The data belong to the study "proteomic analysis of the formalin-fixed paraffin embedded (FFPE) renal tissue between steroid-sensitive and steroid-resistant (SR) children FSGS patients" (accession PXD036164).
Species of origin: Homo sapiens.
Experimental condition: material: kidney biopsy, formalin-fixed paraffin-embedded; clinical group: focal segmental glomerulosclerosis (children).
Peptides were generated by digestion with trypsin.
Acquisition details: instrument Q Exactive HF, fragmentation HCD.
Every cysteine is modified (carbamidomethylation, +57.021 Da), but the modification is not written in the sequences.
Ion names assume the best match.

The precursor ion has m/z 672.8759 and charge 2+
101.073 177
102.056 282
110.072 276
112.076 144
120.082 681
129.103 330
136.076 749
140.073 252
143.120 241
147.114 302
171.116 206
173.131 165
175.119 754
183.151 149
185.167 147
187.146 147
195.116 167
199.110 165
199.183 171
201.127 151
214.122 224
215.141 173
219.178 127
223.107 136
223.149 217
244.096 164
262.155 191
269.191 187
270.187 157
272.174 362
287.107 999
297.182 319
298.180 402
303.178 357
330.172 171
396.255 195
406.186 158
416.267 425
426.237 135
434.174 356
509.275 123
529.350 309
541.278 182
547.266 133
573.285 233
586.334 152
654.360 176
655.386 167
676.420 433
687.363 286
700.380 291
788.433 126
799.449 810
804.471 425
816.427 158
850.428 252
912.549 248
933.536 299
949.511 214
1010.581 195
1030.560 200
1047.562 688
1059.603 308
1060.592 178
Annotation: 175.119 y1 | 303.178 y2 | 416.267 y3 | 529.350 y4 | 676.420 y5 | 804.471 y6 | 933.536 y7 | 1047.562 y8 | 199.110 b2 | 298.180 b3 | 1030.560 y8-NH3 | 171.116 a2 | 270.187 a3 | 101.073 imm. Q | 102.056 imm. E | 120.082 imm. F
ID: (+27.99)-GIVNEQFLLQR
Match confidence: fair
Observed mass: 1343.737 Da